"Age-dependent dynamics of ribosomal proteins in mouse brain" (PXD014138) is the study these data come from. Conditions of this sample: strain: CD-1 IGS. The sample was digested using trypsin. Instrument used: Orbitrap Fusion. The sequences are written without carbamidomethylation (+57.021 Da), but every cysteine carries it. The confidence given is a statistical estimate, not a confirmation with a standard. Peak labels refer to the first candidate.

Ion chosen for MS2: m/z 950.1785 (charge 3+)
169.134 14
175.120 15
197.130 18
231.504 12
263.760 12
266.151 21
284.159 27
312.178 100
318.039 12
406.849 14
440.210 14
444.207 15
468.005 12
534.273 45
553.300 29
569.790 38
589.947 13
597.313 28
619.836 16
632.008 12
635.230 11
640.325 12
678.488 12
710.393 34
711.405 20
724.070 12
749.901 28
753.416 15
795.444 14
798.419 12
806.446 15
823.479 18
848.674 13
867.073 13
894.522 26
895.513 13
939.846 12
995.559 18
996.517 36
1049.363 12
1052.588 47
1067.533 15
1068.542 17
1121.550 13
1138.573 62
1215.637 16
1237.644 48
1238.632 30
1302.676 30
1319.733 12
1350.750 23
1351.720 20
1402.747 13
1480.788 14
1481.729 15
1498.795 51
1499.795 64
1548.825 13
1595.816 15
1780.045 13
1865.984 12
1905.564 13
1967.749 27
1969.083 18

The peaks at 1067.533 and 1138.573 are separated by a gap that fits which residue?
The step is 71.040; alanine (A) has residue mass 71.037 and matches it.

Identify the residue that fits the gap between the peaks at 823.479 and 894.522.
The observed gap, 71.043, agrees with the residue mass of alanine (A), 71.037.

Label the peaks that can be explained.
{"int(PV-CO)": 169.134, "y1": 175.120, "int(PV)": 197.130, "int(PVS-H2O)": 266.151, "int(PVS)": 284.159, "y2": 312.178, "int(SLQD)": 444.207, "b5": 553.300, "y5": 597.313, "b6": 640.325, "y6": 710.393, "y14²⁺": 749.901, "b7": 753.416, "y15²⁺": 806.446, "y7": 823.479, "y8": 894.522, "y9": 995.559, "b9": 996.517, "y10": 1052.588, "b10": 1067.533, "b10 M+1": 1068.542, "b11-NH3": 1121.550, "b11": 1138.573, "y11": 1215.637, "b12": 1237.644, "y12": 1302.676, "b13": 1350.750, "y14-H2O": 1480.788, "y14": 1498.795, "y14 M+1": 1499.795}

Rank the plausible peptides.
IPENVSLQDAAVLPVSYGTAILAVDHR
Confidence in the match: 85%
Not ruled out: PIENVSLQDAAVLPVSYGTAILAVDHR - 10%

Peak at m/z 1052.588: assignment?
The annotation at m/z 1052.588 is y10, which stands for the last 10 residues (GTAILAVDHR), charge 1+.

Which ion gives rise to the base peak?
The annotation at m/z 312.178 is y2, which stands for the last 2 residues (HR), charge 1+.

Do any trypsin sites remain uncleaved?
No site was missed.